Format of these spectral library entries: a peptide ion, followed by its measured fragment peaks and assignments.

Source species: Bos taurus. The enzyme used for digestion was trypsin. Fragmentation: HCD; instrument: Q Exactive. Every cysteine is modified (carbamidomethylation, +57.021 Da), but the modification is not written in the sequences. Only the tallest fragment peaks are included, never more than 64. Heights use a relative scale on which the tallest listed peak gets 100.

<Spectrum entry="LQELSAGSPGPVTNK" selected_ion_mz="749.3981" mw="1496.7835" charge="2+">
<peak_mz>147.113 155.118 183.113 183.150 216.463 216.490 219.116 219.140 225.124 226.118 235.145 240.135 242.150 244.131 247.111 258.109 261.156 263.140 302.192 303.994 304.134 354.172 362.206 371.191 388.152 390.200 391.164 477.230 501.221 512.708 519.230 634.250 637.261 638.275 680.317 684.346 685.369 708.322 712.402 716.839 717.346 729.330 731.396 732.374 739.856 814.275 856.457 860.436 863.433 927.516 978.455 1014.525 1024.402 1089.502 1106.531 1107.518 1127.620 1128.638 1193.548 1232.570 1238.632 1250.570 1256.651 1349.651</peak_mz>
<int>13.0 25.4 6.4 8.2 17.0 13.1 100.0 4.6 7.3 4.5 11.7 6.4 16.6 4.4 36.0 3.9 17.0 5.6 4.7 7.4 15.2 3.9 5.8 17.4 4.2 6.2 5.0 24.1 4.8 43.8 4.1 6.4 35.4 10.1 12.2 4.4 8.6 4.3 20.1 4.4 5.8 5.1 4.9 5.6 9.2 16.3 11.9 4.5 17.5 6.1 27.8 16.9 19.5 7.0 12.2 7.5 8.1 4.1 17.0 7.4 3.8 78.8 13.6 6.6</int>
<ion>"y1" "" "" "" "" "" "" "" "b2-NH3" "" "" "" "b2" "y2-NH3" "" "" "y2" "" "" "" "" "b3-NH3" "y3" "b3" "" "" "" "" "" "" "" "" "" "" "" "y14-NH3 2+" "" "" "y7" "" "" "" "" "" "" "" "y9" "" "" "" "" "y11" "" "" "" "" "y12" "" "" "" "y13-H2O" "" "y13" ""</ion>
</Spectrum>
Certainty: confident

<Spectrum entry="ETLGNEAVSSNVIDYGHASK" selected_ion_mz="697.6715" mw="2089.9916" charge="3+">
<peak_mz>140.071 147.113 175.119 185.092 189.087 203.102 213.087 215.139 217.082 231.097 234.145 244.093 251.102 279.097 280.165 285.156 288.202 301.114 305.182 308.161 315.130 326.171 332.108 346.183 355.123 372.150 378.167 388.183 467.177 474.242 477.164 495.172 499.263 566.242 573.310 594.240 613.816 626.277 627.273 639.310 662.325 680.319 686.395 688.843 689.336 691.267 709.267 724.366 777.352 784.394 801.421 822.351 874.416 887.446 890.435 900.491 952.478 989.506 1063.554 1103.543 1178.582 1190.582 1277.614 1376.682</peak_mz>
<int>5.4 4.1 5.5 7.3 19.8 6.0 12.5 6.0 26.6 7.1 4.2 4.7 10.3 11.2 5.1 5.1 7.7 4.0 4.9 7.2 4.6 9.4 54.9 21.8 7.2 4.7 7.1 4.3 19.6 29.1 5.6 18.6 8.4 6.7 41.9 7.1 4.3 11.3 4.5 9.9 18.1 5.0 23.5 10.7 6.9 4.2 6.7 8.8 30.3 4.5 100.0 4.5 6.8 4.7 36.6 51.4 4.1 10.0 16.8 6.4 26.8 7.4 20.8 5.0</int>
<ion>"" "y1" "" "" "" "a2" "b2-H2O" "" "" "b2" "y2" "" "" "" "" "internal LGN" "" "internal GNE" "y3" "" "internal NEA" "b3-H2O" "" "" "" "internal GNEA" "" "internal VSSN" "" "" "" "" "y5" "" "" "" "" "b6-H2O" "" "y12 2+" "y6" "" "" "y13 2+" "" "" "" "y14 2+" "y7" "" "" "" "y17 2+" "" "y8" "" "" "y9" "" "y10" "" "y11" "y12" "y13"</ion>
</Spectrum>
Certainty: confident